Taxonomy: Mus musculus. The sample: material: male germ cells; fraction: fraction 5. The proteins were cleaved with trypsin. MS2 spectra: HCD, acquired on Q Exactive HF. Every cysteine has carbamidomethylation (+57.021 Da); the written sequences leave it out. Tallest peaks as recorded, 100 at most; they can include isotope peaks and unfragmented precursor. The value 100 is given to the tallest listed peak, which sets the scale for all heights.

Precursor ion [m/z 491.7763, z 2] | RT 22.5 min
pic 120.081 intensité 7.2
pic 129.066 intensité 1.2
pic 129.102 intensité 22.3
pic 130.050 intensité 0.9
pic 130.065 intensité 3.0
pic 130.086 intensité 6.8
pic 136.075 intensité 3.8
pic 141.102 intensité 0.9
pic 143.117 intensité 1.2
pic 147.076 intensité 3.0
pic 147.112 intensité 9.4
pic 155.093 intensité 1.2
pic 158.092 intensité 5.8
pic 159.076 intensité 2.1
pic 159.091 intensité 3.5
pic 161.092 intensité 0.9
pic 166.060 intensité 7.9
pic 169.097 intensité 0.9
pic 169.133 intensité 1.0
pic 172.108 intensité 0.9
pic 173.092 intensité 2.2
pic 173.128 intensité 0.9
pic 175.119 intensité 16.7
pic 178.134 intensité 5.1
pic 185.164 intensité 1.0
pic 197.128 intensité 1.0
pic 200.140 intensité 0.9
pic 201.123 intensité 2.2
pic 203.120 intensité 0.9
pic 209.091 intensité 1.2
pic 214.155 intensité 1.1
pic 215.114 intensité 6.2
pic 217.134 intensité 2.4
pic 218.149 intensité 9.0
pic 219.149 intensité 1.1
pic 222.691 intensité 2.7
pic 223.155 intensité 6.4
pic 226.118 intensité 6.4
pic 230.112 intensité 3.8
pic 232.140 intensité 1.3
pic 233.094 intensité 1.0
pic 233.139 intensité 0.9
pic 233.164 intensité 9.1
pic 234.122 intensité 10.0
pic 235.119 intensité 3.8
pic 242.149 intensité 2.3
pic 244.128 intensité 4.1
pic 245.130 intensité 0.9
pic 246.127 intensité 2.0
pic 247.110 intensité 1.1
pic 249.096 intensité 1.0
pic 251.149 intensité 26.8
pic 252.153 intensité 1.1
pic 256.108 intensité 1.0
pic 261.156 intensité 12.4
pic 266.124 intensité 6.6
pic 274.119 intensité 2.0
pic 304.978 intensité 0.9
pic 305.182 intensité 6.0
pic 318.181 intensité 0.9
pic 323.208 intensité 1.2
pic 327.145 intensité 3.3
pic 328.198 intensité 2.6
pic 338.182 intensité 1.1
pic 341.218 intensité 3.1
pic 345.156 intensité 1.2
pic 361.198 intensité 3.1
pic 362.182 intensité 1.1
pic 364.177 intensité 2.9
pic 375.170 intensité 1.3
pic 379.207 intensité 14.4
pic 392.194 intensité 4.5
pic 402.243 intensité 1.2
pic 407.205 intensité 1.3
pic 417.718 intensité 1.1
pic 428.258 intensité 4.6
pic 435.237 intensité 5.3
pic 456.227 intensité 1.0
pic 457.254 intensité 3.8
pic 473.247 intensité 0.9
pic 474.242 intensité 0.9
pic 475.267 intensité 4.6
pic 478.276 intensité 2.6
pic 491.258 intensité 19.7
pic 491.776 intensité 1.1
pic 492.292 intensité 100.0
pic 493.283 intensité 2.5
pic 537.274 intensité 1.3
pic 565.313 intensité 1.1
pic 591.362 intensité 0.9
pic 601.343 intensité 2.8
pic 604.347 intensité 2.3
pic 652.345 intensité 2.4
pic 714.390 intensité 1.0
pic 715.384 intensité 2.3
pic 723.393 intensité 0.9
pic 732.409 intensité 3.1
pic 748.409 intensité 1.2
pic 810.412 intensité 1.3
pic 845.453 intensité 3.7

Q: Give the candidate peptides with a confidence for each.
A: LHQLVMNK
ID confidence: 99%

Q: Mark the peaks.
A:
y1 147.11
y2 261.16
y3 392.19
y5 604.35
y6 732.41
y7++ 435.24
b2 251.15
b3 379.21
b5 591.36
y1-H2O 129.10
y1-NH3 130.09
y2-NH3 244.13
y3-NH3 375.17
y4-NH3 474.24
y6-NH3 715.38
b2-H2O 233.14
b3-H2O 361.20
b3-NH3 362.18
b4-NH3 475.27
a2 223.16
parent++ 491.78
internal QLV 341.22
internal VMN 345.16
internal HQLV 478.28
y2-NH3 isotope 245.13
b2 isotope 252.15

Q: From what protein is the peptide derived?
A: Afadin- and alpha-actinin-binding protein (Ssx2ip, Q8VC66), residues 212 to 219.